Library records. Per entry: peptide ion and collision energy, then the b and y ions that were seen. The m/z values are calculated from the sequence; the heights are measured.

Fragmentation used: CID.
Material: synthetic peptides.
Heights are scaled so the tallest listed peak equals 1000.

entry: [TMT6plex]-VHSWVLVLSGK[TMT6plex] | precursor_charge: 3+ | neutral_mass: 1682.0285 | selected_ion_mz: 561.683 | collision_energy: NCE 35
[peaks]
• 370.208=30 b4++
• 376.276=140 y1
• 419.742=110 b5++
• 433.297=700 y2
• 476.284=580 b6++
• 520.329=540 y3
• 525.819=760 b7++
• 553.330=20 b3
• 582.361=410 b8++
• 625.877=1000 b9++
• 633.413=250 y4
• 654.387=40 b10++
• 732.482=60 y5
• 838.477=30 b5
• 845.566=20 y6
• 951.561=20 b6
• 1050.630=10 b7

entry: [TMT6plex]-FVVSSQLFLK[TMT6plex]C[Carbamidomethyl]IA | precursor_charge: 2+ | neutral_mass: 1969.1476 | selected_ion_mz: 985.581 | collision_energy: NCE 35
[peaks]
• 377.239=310 b1
• 476.307=430 b2
• 547.336=40 y7++
• 575.375=360 b3
• 662.407=250 b4
• 720.428=320 y4
• 747.931=20 y11++
• 749.440=120 b5
• 797.465=10 y12++
• 804.500=840 b10++
• 833.512=230 y5
• 877.498=250 b6
• 884.515=1000 b11++
• 941.057=730 b12++
• 980.580=50 y6
• 990.582=120 b7
• 1093.664=220 y7
• 1137.651=210 b8
• 1221.723=130 y8
• 1250.735=170 b9
• 1308.755=400 y9
• 1395.787=550 y10
• 1494.855=430 y11
• 1593.924=250 y12
• 1607.993=20 b10

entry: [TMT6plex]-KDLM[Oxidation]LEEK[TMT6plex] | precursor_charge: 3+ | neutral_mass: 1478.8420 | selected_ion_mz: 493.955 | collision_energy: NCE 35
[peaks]
• 317.684=50 y3++
• 358.265=110 b1
• 367.209=520 b4++
• 374.226=430 y4++
• 376.276=750 y1
• 423.751=670 b5++
• 447.744=190 y5++
• 473.292=290 b2
• 504.286=110 y6++
• 505.318=1000 y2
• 552.794=870 b7++
• 586.376=150 b3
• 634.361=480 y3
• 733.412=290 b4
• 747.445=220 y4
• 846.496=50 b5

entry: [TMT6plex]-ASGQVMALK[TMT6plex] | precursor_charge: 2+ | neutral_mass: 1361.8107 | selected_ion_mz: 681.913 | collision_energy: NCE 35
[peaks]
• 301.207=181 b1
• 346.222=31 y4++
• 376.276=444 y1
• 388.239=238 b2
• 395.757=6 y5++
• 445.261=19 b3
• 459.786=12 y6++
• 488.297=25 y7++
• 489.360=188 y2
• 531.813=69 y8++
• 560.397=44 y3
• 573.319=44 b4
• 672.388=1000 b5
• 691.437=31 y4
• 790.506=38 y5
• 803.428=38 b6
• 874.465=244 b7
• 918.564=25 y6
• 975.586=156 y7
• 987.549=238 b8
• 1062.618=312 y8

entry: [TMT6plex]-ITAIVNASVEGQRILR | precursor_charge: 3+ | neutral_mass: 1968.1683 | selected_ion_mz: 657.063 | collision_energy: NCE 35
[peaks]
• 288.203=41 y2
• 343.254=175 b1
• 371.738=536 y6++
• 401.287=93 y3
• 436.259=21 y7++
• 444.302=62 b2
• 485.793=41 y8++
• 515.339=247 b3
• 529.309=52 y9++
• 557.388=10 y4
• 564.828=72 y10++
• 621.849=72 y11++
• 628.423=701 b4
• 671.383=72 y12++
• 727.492=423 b5
• 742.468=72 y6
• 763.444=186 y14++
• 784.952=165 b13++
• 813.968=536 y15++
• 841.534=536 b6
• 871.511=72 y7
• 898.036=1000 b15++
• 912.572=93 b7
• 970.579=31 y8
• 999.604=52 b8
• 1057.611=21 y9
• 1227.715=134 b10
• 1242.691=10 y11

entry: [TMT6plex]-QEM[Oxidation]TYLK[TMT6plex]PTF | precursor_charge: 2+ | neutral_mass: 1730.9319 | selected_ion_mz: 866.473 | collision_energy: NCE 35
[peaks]
• 487.271=20 b2
• 684.883=90 b7++
• 721.445=20 y4
• 783.934=20 b9++
• 834.529=1000 y5
• 997.592=10 y6
• 1011.502=10 b6

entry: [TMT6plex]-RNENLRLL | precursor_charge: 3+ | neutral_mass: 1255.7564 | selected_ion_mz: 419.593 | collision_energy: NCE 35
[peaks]
• 132.102=152 y1
• 193.639=326 b1++
• 245.186=196 y2
• 250.661=435 b2++
• 257.689=22 y4++
• 314.711=87 y5++
• 315.182=1000 b3++
• 372.204=783 b4++
• 379.232=22 y6++
• 386.271=152 b1
• 401.287=869 y3
• 428.746=326 b5++
• 436.253=22 y7++
• 500.314=87 b2
• 506.796=196 b6++
• 514.371=696 y4
• 628.414=717 y5
• 629.357=261 b3
• 757.457=152 y6
• 856.484=22 b5
• 871.500=109 y7

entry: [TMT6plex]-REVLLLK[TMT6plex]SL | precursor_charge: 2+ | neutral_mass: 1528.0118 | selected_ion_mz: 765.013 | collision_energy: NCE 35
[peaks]
• 345.242=20 y4++
• 386.271=180 b1
• 515.314=90 b2
• 572.381=10 y8++
• 576.392=280 y3
• 614.382=80 b3
• 655.950=1000 b7++
• 689.476=270 y4
• 699.466=630 b8++
• 727.466=110 b4
• 802.560=150 y5
• 840.550=140 b5
• 915.644=150 y6
• 953.635=200 b6
• 1014.712=240 y7
• 1143.755=340 y8

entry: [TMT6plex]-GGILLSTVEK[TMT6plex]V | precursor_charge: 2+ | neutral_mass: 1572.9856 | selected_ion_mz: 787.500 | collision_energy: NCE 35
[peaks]
• 287.192=97 b1
• 344.213=355 b2
• 457.297=758 b3
• 475.344=613 y2
• 559.355=16 y8++
• 570.381=1000 b4
• 604.387=403 y3
• 615.897=97 y9++
• 644.408=48 y10++
• 683.465=693 b5
• 703.455=258 y4
• 728.961=145 b10++
• 770.497=839 b6
• 804.503=226 y5
• 871.545=113 b7
• 891.535=774 y6
• 970.613=113 b8
• 1004.619=419 y7
• 1099.656=242 b9
• 1117.703=323 y8
• 1287.808=16 y10

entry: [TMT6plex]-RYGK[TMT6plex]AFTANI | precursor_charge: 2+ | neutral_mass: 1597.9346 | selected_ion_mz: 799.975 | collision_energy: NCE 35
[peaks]
• 386.271=20 b1
• 418.230=20 y4
• 517.829=20 b5++
• 525.811=10 y8++
• 591.363=60 b6++
• 636.335=10 y6
• 641.887=80 b7++
• 677.406=210 b8++
• 734.427=1000 b9++
• 963.614=10 b4
• 1034.651=10 b5
• 1050.615=20 y8
• 1181.719=10 b6
• 1213.678=60 y9
• 1353.804=10 b8

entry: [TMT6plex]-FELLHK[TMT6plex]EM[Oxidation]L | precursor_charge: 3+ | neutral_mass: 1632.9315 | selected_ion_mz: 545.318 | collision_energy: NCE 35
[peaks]
• 435.258=333 b5++
• 451.752=333 y5++
• 506.281=200 b2
• 508.294=1000 y6++
• 564.836=133 y7++
• 613.887=400 b6++
• 619.365=333 b3
• 678.408=333 b7++
• 732.449=733 b4
• 765.438=200 y4
• 902.497=67 y5

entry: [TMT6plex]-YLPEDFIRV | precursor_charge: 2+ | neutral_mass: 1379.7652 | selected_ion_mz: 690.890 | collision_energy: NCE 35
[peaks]
• 274.187=10 y2
• 387.271=10 y3
• 393.234=270 b1
• 506.318=400 b2
• 534.340=920 y4
• 603.370=10 b3
• 632.350=320 b8++
• 649.367=230 y5
• 732.413=190 b4
• 778.409=10 y6
• 847.440=1000 b5
• 875.462=480 y7
• 988.546=220 y8
• 994.508=170 b6
• 1107.592=70 b7